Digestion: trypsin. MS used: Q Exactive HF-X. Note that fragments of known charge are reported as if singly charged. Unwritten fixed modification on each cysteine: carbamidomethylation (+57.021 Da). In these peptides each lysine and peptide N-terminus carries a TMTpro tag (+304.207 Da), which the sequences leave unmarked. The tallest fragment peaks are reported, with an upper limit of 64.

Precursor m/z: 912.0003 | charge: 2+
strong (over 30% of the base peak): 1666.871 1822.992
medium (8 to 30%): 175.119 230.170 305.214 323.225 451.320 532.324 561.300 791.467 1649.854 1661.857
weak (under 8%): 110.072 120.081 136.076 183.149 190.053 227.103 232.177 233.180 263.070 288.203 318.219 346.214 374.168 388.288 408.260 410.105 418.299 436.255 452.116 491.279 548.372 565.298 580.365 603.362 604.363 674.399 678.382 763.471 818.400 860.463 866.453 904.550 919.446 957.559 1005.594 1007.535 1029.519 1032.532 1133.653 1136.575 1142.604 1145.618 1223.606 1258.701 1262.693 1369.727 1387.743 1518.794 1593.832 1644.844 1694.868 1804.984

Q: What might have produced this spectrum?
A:
  MELLLTGAEGISER (0.99)

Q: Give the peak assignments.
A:
y(1) 175.119
tag ion 305.214
y(3)-NH3 374.168
a(1) 408.260
b(1) 436.255
y(5) 561.300
b(2) 565.298
b(3) 678.382
a(4) 763.471
b(4) 791.467
y(8) 818.400
b(5) 904.550
y(9) 919.446
b(6) 1005.594
y(10) 1032.532
b(8) 1133.653
y(11) 1145.618
y(12) 1258.701
b(9) 1262.693
y(13)-H2O 1369.727
y(13) 1387.743
parent 1822.992

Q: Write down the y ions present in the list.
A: y1, y5, y8, y9, y10, y11, y12 and y13.